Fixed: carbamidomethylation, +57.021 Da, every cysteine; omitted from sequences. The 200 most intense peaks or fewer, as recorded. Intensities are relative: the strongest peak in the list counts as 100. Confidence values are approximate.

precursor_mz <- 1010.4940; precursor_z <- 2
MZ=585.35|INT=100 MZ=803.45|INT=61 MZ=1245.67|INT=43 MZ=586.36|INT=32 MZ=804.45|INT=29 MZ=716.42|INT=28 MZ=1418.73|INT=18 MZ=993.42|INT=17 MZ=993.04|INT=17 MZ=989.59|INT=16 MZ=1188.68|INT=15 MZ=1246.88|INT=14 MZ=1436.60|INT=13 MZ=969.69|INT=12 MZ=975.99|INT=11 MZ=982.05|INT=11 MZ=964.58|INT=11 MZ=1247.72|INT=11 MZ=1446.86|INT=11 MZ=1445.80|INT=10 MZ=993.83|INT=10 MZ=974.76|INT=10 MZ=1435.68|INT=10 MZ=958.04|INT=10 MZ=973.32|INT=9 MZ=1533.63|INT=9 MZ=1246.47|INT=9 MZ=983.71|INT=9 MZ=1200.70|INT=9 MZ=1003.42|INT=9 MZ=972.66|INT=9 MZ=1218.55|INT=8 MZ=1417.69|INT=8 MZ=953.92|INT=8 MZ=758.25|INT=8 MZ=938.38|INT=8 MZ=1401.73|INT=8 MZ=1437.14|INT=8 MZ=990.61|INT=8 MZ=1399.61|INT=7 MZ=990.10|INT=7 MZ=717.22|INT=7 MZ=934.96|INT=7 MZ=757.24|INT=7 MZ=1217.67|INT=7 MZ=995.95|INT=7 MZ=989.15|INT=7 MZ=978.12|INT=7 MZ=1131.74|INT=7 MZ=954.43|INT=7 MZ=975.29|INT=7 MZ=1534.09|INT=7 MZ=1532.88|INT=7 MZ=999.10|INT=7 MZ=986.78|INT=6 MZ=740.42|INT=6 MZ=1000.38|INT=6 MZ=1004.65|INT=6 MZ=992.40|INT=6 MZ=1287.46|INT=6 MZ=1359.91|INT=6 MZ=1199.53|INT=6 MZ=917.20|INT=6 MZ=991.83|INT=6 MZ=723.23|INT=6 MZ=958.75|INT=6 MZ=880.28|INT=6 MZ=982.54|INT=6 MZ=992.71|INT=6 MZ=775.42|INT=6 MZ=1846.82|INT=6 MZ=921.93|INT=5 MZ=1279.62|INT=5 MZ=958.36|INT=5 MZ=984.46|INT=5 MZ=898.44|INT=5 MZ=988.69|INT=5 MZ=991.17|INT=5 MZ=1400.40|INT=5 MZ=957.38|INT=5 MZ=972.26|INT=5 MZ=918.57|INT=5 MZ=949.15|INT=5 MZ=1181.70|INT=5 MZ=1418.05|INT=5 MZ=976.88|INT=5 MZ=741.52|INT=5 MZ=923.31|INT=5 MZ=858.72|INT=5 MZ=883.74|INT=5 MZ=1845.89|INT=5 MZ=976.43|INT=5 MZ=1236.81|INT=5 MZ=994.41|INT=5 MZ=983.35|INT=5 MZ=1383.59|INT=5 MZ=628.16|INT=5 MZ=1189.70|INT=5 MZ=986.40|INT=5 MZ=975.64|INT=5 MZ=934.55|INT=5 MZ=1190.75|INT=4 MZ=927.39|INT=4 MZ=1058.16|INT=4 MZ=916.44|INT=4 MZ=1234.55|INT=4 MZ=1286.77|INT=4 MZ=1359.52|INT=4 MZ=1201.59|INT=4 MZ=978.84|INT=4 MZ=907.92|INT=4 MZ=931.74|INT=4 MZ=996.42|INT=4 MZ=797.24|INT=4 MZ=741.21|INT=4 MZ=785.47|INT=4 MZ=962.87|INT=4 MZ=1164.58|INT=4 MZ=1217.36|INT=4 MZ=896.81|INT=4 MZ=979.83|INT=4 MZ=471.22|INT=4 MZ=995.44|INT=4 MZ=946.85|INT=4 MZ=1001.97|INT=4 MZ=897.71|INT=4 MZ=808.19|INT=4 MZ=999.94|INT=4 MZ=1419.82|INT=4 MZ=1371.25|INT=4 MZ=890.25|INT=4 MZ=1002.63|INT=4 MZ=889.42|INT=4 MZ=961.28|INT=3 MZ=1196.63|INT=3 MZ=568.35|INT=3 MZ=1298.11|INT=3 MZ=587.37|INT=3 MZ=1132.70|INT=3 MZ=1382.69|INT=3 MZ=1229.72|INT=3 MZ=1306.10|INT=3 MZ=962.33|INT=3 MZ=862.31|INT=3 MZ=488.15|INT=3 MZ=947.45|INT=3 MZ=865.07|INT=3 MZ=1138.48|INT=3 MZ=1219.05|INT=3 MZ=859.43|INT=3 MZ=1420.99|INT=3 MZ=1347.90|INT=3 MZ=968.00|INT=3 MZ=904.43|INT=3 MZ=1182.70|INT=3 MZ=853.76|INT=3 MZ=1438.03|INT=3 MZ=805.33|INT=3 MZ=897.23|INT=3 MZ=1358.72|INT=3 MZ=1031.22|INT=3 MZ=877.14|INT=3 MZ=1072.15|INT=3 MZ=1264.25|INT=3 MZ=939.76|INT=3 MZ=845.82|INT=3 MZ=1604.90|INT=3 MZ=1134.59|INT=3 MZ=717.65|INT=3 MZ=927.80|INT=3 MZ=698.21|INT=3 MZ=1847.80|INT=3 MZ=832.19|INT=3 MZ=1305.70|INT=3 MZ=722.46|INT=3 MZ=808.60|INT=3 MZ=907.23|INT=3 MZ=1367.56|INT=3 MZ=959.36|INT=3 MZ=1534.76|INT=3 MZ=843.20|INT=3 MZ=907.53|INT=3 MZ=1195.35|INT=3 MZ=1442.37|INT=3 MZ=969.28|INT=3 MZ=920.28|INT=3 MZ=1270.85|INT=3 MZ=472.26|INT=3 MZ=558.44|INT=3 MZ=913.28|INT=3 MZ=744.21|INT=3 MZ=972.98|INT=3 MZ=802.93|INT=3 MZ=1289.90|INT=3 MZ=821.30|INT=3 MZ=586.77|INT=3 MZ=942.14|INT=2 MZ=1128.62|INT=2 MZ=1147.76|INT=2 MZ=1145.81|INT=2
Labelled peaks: 585.35 -> y_5; 716.42 -> y_6; 803.45 -> y_7; 1003.42 -> y_9; 1188.68 -> y_11; 1245.67 -> y_12; 1358.72 -> y_13; 1445.80 -> y_14; 775.42 -> b_8; 889.42 -> b_10; 1217.67 -> b_13; 1435.68 -> b_15; 1845.89 -> b_19; 568.35 -> y_5-NH3; 785.47 -> y_7-H2O; 1417.69 -> b_15-H2O; 1418.73 -> b_15-NH3; 586.36 -> y_5 isotope; 717.22 -> y_6 isotope; 1189.70 -> y_11 isotope; 1246.47 -> y_12 isotope; 1419.82 -> b_15-NH3 isotope; 1446.86 -> y_14 isotope; 1846.82 -> b_19 isotope
Suggested sequence: TSNNASSLGGQSISMPEALR
Probability correct: 0.99
Modified residues: none | Elemental formula: C81H138N26O32S | Calculated mass: 2018.9691 Da | Precursor error: +2.1 ppm | Share of listed intensity explained: 31% | Bonds covered: 10 of 19 | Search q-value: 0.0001 | Observed mass: 2018.973 Da

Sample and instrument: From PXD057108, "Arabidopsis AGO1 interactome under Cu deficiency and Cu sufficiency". The material is from Arabidopsis thaliana. The proteins underwent trypsin digestion. Acquisition details: instrument Orbitrap Fusion, fragmentation CID. The fragment scans are low resolution (about ±0.5 m/z).